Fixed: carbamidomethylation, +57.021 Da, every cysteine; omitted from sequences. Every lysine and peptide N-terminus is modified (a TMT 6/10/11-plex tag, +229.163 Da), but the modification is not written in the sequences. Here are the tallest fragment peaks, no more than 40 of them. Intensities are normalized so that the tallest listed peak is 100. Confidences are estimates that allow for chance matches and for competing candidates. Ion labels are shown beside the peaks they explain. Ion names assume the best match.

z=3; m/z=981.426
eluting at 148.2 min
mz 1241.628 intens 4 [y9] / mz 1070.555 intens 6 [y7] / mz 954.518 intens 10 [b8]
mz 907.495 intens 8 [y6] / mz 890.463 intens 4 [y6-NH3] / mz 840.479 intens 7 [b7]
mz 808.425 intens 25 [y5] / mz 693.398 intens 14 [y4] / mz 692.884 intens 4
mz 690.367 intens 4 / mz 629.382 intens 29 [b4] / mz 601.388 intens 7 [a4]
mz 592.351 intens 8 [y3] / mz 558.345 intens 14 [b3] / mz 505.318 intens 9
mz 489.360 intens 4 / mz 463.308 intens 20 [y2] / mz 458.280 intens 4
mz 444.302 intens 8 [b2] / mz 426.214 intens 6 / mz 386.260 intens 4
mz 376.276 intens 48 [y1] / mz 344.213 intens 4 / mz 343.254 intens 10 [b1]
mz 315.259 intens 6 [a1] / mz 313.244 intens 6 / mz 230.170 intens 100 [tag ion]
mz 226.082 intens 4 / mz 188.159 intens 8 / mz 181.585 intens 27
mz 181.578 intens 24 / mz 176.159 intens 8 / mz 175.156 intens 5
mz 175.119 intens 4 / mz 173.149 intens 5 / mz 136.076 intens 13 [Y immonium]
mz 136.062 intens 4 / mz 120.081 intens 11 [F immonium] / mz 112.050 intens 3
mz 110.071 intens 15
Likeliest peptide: ITNAPGGNS(ph)S(ph)VS(ph)FGNYVDTESK, 0.95
Elemental formula: C111[13C]8H189N28[15N]2O50P3 | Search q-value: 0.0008 | Source protein: Microtubule-associated protein Jupiter (PF3D7_0203400, Q8I668) | Protein positions: 17-38 | Protein's organism: Plasmodium falciparum | Precursor neutral mass: 2941.256 Da | Order taken from the database: P5-G7, S9-F13, G14-N15

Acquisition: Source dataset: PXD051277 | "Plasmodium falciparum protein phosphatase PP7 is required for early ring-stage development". Species: Plasmodium falciparum 3D7. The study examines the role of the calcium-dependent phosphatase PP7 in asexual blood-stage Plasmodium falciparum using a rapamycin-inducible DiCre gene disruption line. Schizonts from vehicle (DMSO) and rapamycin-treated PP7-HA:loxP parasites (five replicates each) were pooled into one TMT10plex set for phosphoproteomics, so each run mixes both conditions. The sample: strain: 3D7 DiCre PP7-HA:loxP; material: schizonts (saponin-lysed parasite pellet); medium: RPMI 1640 with Albumax II in human erythrocytes; extract: SMOAC phosphopeptide enrichment, basic reversed-phase fractionation; tmt channels: vehicle (DMSO) vs rapamycin-induced PP7 disruption, 5 each; fraction: fraction 4. Enzyme used for proteolysis: trypsin. Note that the data were acquired on Orbitrap Eclipse with HCD fragmentation.